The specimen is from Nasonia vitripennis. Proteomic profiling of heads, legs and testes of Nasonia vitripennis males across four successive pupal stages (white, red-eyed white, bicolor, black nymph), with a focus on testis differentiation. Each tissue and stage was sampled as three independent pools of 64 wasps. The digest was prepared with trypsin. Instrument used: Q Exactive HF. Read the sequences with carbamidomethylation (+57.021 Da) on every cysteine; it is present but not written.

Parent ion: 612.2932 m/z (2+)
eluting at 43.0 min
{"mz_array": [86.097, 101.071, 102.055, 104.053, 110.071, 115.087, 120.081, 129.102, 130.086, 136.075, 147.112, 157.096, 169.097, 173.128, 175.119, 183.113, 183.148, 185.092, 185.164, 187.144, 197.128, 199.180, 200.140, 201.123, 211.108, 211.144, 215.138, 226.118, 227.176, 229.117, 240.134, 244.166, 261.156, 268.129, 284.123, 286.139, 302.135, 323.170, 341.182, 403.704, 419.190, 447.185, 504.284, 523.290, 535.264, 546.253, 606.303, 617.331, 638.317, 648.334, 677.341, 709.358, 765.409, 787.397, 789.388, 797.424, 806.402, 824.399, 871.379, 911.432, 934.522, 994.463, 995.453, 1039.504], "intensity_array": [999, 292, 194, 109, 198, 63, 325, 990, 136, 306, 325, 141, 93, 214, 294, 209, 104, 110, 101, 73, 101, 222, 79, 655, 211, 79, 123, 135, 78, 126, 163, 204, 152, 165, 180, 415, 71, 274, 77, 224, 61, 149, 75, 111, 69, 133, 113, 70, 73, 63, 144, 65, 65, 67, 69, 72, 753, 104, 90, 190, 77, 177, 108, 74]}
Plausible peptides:
1) SPQSFAALCSR [95%]
Formula: C51H82N16O17S; Precursor mass error: -3.8 ppm; Cleavages seen: 7 of 10; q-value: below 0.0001; Observed mass: 1222.572 Da; Stretches of unproven order: S1-P2, L8-S10
Peaks accounted for: 175.119 [y1], 535.264 [y4], 606.303 [y5], 677.341 [y6], 824.399 [y7], 911.432 [y8], 1039.504 [y9], 185.092 [b2], 806.402 [y7-H2O], 403.704 [y7-H2O++], 157.096 [a2], 86.097 [Imm-L/I], 101.071 [Imm-Q], 120.081 [Imm-F]
Likely co-fragmented peptide: EVGMPADYVNK (2+), giving 147.112 [y1], 229.117 [b2], 261.156 [y2], 286.139 [b3], 523.290 [y4], 638.317 [y5], 994.463 [y9]